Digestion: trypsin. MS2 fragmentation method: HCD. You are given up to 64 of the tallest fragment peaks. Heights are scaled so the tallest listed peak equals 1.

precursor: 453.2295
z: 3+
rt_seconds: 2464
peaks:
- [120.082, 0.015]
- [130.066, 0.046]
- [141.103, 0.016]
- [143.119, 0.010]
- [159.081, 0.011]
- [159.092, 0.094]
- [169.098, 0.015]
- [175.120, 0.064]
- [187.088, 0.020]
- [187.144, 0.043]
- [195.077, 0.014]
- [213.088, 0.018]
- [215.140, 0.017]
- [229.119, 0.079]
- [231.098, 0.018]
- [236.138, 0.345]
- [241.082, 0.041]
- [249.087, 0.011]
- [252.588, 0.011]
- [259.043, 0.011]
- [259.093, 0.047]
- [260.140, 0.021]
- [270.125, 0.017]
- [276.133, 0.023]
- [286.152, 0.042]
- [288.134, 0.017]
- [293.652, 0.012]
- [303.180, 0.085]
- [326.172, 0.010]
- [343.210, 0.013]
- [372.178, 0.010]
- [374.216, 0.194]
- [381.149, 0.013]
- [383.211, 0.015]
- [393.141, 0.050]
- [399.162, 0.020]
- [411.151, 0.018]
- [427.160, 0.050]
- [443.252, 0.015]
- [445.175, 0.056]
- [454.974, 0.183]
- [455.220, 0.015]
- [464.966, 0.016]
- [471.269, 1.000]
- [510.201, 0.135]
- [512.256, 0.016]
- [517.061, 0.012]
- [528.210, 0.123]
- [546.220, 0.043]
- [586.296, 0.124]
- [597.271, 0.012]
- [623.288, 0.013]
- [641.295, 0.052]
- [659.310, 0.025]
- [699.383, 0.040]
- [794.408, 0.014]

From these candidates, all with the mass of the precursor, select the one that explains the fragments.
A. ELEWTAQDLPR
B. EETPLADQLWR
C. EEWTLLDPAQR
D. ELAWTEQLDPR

Pick C, EEWTLLDPAQR. Series b and y, matched ions: 4 for A, 2 for B, 12 for C and 1 for D.

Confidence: 0.99
Ion assignments:
mz,ion
141.103,int(PA-CO)
159.092,Imm-W
169.098,int(PA)
175.120,y1
187.144,int(TL-CO)
213.088,int(DP)
215.140,int(TL)
229.119,int(LD)
231.098,a2
236.138,y4²⁺
241.082,b2-H2O
259.093,b2
260.140,int(WT-CO)
270.125,int(WT-H2O)
286.152,y2-NH3
288.134,int(WT)
293.652,y5²⁺
303.180,y2
326.172,int(LDP)
374.216,y3
427.160,b3-H2O
443.252,int(TLLD)
445.175,b3
471.269,y4
528.210,b4-H2O
546.220,b4
586.296,y5
641.295,b5-H2O
659.310,b5
699.383,y6